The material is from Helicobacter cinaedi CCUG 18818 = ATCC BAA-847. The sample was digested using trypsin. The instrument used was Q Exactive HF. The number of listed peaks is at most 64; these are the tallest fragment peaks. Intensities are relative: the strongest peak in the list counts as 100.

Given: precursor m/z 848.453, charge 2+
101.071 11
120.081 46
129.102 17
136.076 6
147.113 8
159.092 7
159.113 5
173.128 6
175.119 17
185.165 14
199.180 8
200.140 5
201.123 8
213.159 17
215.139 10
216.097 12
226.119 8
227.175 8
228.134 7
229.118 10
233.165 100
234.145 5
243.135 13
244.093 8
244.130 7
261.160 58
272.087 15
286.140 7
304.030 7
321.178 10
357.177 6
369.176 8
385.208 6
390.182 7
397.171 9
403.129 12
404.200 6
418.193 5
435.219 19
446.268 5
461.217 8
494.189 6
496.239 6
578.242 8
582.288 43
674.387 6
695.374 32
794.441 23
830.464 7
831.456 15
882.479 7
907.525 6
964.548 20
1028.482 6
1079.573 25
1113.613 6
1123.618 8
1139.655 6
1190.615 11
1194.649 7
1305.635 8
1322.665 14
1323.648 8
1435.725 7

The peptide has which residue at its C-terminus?
It is lysine (K).

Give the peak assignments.
147.113 -> y1 +K; 234.145 -> y2 +S; 321.178 -> y3 +S; 435.219 -> y4 +N; 582.288 -> y5 +F; 695.374 -> y6 +I; 794.441 -> y7 +V; 907.525 -> y8 +I; 964.548 -> y9 +G; 1079.573 -> y10 +N(deam); 1322.665 -> y12 +DQ; 261.160 -> b2 +FI; 129.102 -> y1-18; 418.193 -> y4-17; 1190.615 -> y11-17; 1305.635 -> y12-17; 233.165 -> a2; 185.165 -> internal-IV-28; 199.180 -> internal-II-28; 201.123 -> internal-ID-28; 213.159 -> internal-IV; 216.097 -> internal-DQ-28; 227.175 -> internal-II; 229.118 -> internal-ID; 244.093 -> internal-DQ; 286.140 -> internal-N(deam)GI; 357.177 -> internal-IDQ; 385.208 -> internal-N(deam)GIV; 101.071 -> Q immonium; 120.081 -> F immonium

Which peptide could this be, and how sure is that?
FIIDQN(deam)GIVIFNSSK
Match probability: 99%
Not ruled out: none in contention

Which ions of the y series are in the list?
y1, y2, y3, y4, y5, y6, y7, y8, y9, y10 and y12.

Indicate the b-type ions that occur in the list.
b2.